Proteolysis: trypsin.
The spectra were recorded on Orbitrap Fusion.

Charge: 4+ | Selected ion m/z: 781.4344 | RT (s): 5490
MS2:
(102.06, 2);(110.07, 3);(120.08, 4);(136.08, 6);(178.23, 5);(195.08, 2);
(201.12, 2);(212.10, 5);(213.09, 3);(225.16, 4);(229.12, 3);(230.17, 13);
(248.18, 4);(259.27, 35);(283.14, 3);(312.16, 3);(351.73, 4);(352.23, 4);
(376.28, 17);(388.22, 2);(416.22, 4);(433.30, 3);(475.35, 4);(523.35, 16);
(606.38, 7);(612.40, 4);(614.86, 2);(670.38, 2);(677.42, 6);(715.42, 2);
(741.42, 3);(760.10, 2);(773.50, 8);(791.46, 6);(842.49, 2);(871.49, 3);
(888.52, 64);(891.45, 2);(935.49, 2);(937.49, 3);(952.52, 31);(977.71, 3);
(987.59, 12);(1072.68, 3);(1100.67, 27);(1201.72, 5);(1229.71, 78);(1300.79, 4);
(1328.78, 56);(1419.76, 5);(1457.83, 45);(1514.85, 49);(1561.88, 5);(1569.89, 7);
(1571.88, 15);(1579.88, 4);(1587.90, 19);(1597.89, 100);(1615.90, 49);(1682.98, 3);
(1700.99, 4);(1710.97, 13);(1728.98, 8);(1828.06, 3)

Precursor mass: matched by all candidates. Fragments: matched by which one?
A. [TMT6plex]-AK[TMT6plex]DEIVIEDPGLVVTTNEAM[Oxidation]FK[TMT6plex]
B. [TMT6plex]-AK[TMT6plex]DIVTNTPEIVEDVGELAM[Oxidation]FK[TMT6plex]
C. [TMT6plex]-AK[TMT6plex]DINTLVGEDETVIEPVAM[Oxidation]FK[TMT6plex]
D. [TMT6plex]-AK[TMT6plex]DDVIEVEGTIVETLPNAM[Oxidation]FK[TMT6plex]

[TMT6plex]-AK[TMT6plex]DDVIEVEGTIVETLPNAM[Oxidation]FK[TMT6plex] (D).

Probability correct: 0.99
Fragment assignments: {"102.06": "imm E", "120.08": "imm F", "201.12": "internal-EV-CO", "212.10": "internal-PN", "229.12": "internal-EV", "230.17": "tag ion", "283.14": "internal-PNA", "376.28": "y1+", "523.35": "y2+", "606.38": "y3-CH4SO+", "670.38": "y3+", "677.42": "y4-CH4SO+", "741.42": "y4+", "773.50": "b3+", "791.46": "y5-CH4SO+", "871.49": "b4-NH3+", "888.52": "b4+", "935.49": "y6-NH3+", "952.52": "y6+", "987.59": "b5+", "1072.68": "a6+", "1100.67": "b6+", "1201.72": "a7+", "1229.71": "b7+", "1300.79": "a8+", "1328.78": "b8+", "1457.83": "b9+", "1514.85": "b10+", "1561.88": "p++", "1587.90": "a11+", "1597.89": "b11-H2O+", "1615.90": "b11+", "1700.99": "a12+", "1710.97": "b12-H2O+", "1728.98": "b12+", "1828.06": "b13+"}